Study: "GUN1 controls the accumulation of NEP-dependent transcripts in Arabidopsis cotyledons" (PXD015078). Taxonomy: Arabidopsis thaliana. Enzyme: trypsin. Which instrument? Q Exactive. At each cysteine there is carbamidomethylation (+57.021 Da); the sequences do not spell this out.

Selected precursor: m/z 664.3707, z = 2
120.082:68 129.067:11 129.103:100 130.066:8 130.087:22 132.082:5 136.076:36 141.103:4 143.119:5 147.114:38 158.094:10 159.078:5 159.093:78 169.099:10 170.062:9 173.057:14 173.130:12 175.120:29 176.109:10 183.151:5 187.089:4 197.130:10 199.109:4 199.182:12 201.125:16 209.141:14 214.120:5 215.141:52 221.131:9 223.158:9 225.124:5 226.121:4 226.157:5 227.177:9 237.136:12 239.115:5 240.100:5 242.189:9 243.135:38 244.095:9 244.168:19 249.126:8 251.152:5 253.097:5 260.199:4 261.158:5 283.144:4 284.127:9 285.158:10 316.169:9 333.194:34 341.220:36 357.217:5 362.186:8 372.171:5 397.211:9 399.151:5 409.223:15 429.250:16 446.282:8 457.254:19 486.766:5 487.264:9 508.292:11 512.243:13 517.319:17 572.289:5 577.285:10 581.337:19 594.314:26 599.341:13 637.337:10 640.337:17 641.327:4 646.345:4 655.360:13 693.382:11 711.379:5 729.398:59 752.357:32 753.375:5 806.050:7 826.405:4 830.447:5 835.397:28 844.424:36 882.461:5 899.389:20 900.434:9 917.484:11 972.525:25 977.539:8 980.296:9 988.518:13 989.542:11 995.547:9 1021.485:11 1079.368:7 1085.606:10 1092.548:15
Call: ELLKDPDALWK [high]
Mods: none; Theoretical neutral mass: 1326.7184 Da; Precursor error: +6.4 ppm; Bonds covered: 8 of 10; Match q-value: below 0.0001; Observed mass: 1326.727 Da; Residues the ladder does not order: E1-L2, P6-D7
Peak assignments: 129.10 = y1-18 | 159.09 = W immonium | 729.40 = y6 | 215.14 = a2 | 243.14 = b2 | 147.11 = y1 | 844.42 = y7 | 333.19 = y2 | 972.53 = y8 | 130.09 = y1-17 | 581.34 = b5-18 | 517.32 = y4 | 429.25 = y3-17 | 599.34 = b5 | 655.36 = precursor-18^2 | 1085.61 = y9 | 284.13 = internal PDA | 995.55 = b9 | 397.21 = b7-18^2 | 316.17 = y2-17 | 977.54 = b9-18 | 446.28 = y3 | 399.15 = internal DPDA | 486.77 = y8^2 | 357.22 = internal LKD | 225.12 = b2-18 | 882.46 = b8 | 711.38 = y6-18 | 826.41 = y7-18